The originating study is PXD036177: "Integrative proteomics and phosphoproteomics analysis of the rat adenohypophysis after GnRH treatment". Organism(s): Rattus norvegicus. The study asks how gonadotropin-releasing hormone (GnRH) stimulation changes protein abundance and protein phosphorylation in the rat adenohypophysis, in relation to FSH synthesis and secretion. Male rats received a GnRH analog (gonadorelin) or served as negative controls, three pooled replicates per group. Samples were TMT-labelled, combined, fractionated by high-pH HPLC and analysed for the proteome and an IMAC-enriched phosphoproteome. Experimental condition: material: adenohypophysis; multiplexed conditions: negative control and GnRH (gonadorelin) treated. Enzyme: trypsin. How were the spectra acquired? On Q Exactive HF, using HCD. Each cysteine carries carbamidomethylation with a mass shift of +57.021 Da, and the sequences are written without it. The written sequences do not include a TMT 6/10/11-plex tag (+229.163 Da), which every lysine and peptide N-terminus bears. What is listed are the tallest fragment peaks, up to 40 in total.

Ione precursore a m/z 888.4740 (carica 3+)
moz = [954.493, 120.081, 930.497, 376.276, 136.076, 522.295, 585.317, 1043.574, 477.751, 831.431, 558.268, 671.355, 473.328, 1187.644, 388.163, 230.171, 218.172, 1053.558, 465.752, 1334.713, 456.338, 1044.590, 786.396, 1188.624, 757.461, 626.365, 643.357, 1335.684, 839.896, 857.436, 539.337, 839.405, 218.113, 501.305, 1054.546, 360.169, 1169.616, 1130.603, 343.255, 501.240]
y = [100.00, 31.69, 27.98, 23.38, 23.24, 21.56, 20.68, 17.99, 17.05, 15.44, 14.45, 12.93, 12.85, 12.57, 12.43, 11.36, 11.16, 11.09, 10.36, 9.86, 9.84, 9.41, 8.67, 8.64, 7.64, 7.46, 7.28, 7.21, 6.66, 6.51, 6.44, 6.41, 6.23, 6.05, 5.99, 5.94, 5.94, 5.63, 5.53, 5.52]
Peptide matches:
#1 ITEEEVISGFYLVPACSYK	very high
Precursor error: +1.2 ppm
Share of listed intensity explained: 62%
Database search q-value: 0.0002
Taxon: Rattus norvegicus
Fragment ions:
| m/z | ion |
|---|---|
| 120.081 | immonium F |
| 136.076 | immonium Y |
| 230.171 | tag ion |
| 343.255 | b1 |
| 376.276 | y1 |
| 477.751 | y6++ |
| 539.337 | y2 |
| 626.365 | y3 |
| 786.396 | y4 |
| 831.431 | b5 |
| 857.436 | y5 |
| 930.497 | b6 |
| 954.493 | y6 |
| 1043.574 | b7 |
| 1053.558 | y7 |
| 1130.603 | b8 |
| 1169.616 | b9-H2O |
| 1187.644 | b9 |
| 1334.713 | b10 |